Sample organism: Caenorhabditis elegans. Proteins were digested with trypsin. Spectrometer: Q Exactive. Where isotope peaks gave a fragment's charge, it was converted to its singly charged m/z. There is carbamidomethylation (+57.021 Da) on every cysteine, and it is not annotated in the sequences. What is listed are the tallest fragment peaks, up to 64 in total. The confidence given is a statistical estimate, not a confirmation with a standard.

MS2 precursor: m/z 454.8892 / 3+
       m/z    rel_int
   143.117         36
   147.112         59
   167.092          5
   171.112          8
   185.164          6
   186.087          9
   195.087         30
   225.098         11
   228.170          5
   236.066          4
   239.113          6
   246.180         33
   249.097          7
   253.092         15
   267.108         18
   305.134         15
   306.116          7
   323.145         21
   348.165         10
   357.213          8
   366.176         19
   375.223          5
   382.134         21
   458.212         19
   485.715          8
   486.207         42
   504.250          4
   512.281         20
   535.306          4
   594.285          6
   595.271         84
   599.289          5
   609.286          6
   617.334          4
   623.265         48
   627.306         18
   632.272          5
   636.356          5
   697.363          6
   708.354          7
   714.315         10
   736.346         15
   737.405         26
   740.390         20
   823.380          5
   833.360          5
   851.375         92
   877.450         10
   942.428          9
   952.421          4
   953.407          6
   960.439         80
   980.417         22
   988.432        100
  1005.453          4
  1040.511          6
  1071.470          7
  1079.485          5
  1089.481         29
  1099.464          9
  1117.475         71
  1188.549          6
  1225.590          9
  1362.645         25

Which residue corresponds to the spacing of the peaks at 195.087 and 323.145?
Spacing 128.058 -> glutamine (Q), residue mass 128.059.

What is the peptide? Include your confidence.
HGQYHLDHEVK (confidence 0.99)

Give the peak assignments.
y1 147.112
y2 246.180
y3 375.223
y4 512.281
y5 627.306
y6 740.390
y7 877.450
y8 1040.511
y10 1225.590
b2 195.087
b3 323.145
b4 486.207
b5 623.265
b6 736.346
b7 851.375
b8 988.432
b9 1117.475
y2-H2O 228.170
y3-H2O 357.213
b3-H2O 305.134
b3-NH3 306.116
b7-H2O 833.360
b8-H2O++ 485.715
b9-H2O 1099.464
a2 167.092
a4 458.212
a5 595.271
a6 708.354
a7 823.380
a8 960.439
a9 1089.481
prec 1362.645
internal GQ 186.087
internal DH-CO 225.098
internal HE-CO 239.113
internal HE-H2O 249.097
internal DH 253.092
internal HE 267.108
internal HLD 366.176
internal DHE 382.134

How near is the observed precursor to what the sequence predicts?
By calculation the m/z is 454.8898, which means an error of -1.4 ppm.

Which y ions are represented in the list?
y1, y2, y3, y4, y5, y6, y7, y8 and y10.

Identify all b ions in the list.
b2, b3, b4, b5, b6, b7, b8 and b9.

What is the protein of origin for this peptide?
Serine/threonine-protein phosphatase Pgam5, mitochondrial (pgam-5, Q09422), residues 102 to 112.